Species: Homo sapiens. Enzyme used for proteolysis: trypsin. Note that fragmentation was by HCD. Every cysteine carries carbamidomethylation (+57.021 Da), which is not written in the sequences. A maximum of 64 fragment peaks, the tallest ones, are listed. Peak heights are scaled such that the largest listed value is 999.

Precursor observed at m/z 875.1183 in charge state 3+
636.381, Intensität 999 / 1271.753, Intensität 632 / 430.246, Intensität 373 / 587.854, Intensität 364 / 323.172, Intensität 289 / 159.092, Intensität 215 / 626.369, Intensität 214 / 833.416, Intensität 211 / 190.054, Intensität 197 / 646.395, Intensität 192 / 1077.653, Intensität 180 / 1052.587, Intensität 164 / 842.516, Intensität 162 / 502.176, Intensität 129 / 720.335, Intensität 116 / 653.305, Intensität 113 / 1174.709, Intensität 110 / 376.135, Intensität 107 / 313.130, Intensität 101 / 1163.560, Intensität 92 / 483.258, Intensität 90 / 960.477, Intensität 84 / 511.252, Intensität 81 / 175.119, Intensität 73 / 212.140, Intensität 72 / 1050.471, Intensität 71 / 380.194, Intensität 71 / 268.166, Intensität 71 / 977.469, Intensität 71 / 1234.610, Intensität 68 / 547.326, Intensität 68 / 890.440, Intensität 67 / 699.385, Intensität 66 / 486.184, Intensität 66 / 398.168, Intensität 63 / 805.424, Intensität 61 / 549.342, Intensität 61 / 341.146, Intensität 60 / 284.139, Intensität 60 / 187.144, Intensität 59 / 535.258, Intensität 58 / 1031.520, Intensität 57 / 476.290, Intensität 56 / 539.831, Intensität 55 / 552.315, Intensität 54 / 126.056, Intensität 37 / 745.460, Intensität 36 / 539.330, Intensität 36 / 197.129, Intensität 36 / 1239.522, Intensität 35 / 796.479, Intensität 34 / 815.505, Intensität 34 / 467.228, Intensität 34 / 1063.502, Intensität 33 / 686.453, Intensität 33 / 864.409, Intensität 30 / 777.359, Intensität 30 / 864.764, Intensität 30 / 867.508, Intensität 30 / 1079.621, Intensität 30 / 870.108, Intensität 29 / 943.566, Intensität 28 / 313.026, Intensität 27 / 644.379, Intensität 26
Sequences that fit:
* (+42.01)-M(+15.99)WSGPPQPDQGLPPPLAAVPVPWK: 90%
Formula: C124H183N29O32S; Monoisotopic mass: 2622.3305 Da; Precursor error: +1.0 ppm; Explained intensity: 65%; Backbone bonds with an ion: 11 of 23; From protein: Guanine nucleotide exchange factor for Rab-3A (RAB3IL1, Q8TBN0); Protein's organism: Homo sapiens; Neutral mass: 2622.333 Da; Order not fixed by the main ion series: S3-G4, P5-G11, P15-L16, A18-V19, P20-V21, P22-K24
Fragment ions: 430.25 y3 +PWK, 626.37 y5 +PV, 796.48 y7 +AV, 867.51 y8 +A, 1077.65 y10 +PL, 539.33 y10++, 1174.71 y11 +P, 587.85 y11++, 1271.75 y12 +P, 636.38 y12++, 1052.59 y20++, 190.05 b1 +(+42.01)-M(+15.99), 376.14 b2 +W, 1239.52 b11, 502.18 b4-H2O, 197.13 int VP, 268.17 int GLP, 284.14 int PW, 323.17 int PPQ, 341.15 int QPD, 380.19 int GPPQ, 398.17 int PDQG, 476.29 int PPPLA, 511.25 int PDQGL, 547.33 int PPPLAA, 549.34 int PPLAAV, 159.09 Imm-W